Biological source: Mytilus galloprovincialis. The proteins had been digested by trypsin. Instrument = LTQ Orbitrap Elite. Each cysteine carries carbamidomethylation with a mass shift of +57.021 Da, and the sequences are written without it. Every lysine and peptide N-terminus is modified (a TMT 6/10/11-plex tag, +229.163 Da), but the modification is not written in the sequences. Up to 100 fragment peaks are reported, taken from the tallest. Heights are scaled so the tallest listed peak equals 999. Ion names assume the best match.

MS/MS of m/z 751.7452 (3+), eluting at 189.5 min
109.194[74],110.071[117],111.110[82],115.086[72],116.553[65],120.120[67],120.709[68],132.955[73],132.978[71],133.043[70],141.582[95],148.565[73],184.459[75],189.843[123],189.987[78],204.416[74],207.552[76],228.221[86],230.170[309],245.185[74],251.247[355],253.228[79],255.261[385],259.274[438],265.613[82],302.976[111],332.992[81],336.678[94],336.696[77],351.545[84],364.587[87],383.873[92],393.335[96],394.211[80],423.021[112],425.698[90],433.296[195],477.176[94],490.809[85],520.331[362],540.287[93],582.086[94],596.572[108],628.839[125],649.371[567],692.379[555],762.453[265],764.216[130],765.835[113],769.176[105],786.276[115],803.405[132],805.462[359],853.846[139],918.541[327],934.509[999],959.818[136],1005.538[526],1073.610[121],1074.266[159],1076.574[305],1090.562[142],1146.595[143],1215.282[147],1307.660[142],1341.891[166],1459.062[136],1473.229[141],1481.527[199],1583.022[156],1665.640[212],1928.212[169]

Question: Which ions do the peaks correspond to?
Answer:
| m/z | ion |
|---|---|
| 133.043 | C(cam) immonium |
| 230.170 | tag ion |
| 433.296 | y2 |
| 520.331 | y3 |
| 649.371 | y4 |
| 692.379 | b4 |
| 762.453 | y5 |
| 805.462 | b5 |
| 918.541 | y7 |
| 934.509 | b6 |
| 1005.538 | b7 |
| 1076.574 | b8 |

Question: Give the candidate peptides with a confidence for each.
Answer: FVESLEAACVGVIESGK, very high, 99%

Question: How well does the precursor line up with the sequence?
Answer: Theoretical m/z = 751.7449, thus error = +0.4 ppm.

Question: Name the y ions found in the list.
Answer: y2, y3, y4, y5 and y7.